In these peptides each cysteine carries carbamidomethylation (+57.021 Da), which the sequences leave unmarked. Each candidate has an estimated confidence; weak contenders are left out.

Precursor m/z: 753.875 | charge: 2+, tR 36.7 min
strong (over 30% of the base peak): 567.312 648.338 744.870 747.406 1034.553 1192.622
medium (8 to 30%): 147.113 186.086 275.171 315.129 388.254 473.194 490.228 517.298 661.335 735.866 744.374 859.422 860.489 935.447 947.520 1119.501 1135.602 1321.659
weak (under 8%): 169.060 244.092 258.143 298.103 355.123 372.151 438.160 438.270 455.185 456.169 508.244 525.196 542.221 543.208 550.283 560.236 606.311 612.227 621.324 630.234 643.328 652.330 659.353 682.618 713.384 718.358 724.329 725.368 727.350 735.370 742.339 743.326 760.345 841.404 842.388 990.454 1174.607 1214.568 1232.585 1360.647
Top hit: ANEGTSSIVMEIQK
Certainty: 99%
Alternative assignments: none
Formula: C62H107N17O24S
Explained intensity: 80%
Backbone bonds with an ion: 13 of 13
Peaks accounted for:
y1	147.113
b2-NH3	169.060
b2	186.086
int(NE)	244.092
y2-NH3	258.143
y2	275.171
b3-NH3	298.103
b3	315.129
b4-NH3	355.123
b4	372.151
y3	388.254
b5-H2O	455.185
b5-NH3	456.169
b5	473.194
y4	517.298
b6-H2O	542.221
b6-NH3	543.208
b6	560.236
b7-NH3	630.234
y5	648.338
y12-H2O²⁺	652.330
y12²⁺	661.335
y13²⁺	718.358
b8-H2O	742.339
b8-NH3	743.326
parent-H2O²⁺	744.870
y6	747.406
b8	760.345
b9-H2O	841.404
b9-NH3	842.388
b9	859.422
y7	860.489
y8	947.520
b10	990.454
y9	1034.553
b11	1119.501
y10	1135.602
y11-H2O	1174.607
y11	1192.622
b12-H2O	1214.568
b12	1232.585
y12	1321.659
b13	1360.647

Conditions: Recorded for this sample: run type: standard. Ion dissociation was performed by HCD. The sample consists of synthetic peptides.